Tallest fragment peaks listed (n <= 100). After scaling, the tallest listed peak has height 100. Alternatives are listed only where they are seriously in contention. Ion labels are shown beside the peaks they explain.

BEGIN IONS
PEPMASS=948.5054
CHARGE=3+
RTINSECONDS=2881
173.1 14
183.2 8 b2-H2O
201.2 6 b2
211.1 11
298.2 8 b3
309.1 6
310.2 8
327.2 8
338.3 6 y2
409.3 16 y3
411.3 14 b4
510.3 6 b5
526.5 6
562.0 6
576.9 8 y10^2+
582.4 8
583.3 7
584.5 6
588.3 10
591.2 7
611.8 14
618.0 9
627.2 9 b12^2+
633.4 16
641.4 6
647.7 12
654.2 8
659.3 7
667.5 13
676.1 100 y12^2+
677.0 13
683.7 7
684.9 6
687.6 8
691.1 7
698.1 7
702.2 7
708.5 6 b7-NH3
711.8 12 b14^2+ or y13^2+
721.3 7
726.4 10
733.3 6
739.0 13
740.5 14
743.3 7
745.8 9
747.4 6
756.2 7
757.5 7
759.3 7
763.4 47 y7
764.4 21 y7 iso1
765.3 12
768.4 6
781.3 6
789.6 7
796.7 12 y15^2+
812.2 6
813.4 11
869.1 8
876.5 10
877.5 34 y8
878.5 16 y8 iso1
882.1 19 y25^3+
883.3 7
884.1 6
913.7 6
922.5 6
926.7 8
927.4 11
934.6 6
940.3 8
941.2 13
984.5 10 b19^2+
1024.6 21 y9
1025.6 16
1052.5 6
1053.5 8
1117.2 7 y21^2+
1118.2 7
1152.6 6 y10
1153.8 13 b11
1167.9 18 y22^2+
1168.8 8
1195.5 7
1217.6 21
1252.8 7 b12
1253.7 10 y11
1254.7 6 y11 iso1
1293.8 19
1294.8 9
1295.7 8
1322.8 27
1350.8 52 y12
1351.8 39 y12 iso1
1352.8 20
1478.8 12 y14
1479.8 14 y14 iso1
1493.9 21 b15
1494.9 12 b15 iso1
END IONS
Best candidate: SLPLVTNDKGQVLGAPTQFNPSGIAYR, probability 99%
Mods: none | Chemical formula: C127H203N35O39 | Calculated mass: 2842.4977 Da | Share of listed intensity explained: 49% | Cleavages seen: 16 of 26 | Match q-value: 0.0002 | Source protein: Extracellular solute-binding protein family 1 (Ccel_2112, B8I424) | Protein positions: 153-179

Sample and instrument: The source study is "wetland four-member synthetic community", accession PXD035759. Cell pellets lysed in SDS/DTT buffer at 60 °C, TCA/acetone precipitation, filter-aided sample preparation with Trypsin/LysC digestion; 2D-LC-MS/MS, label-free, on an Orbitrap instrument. Proteolysis was carried out with trypsin. Precursors were fragmented using HCD; instrument: LTQ Orbitrap Elite. Fragment masses are of low resolution, good to about 0.5 m/z.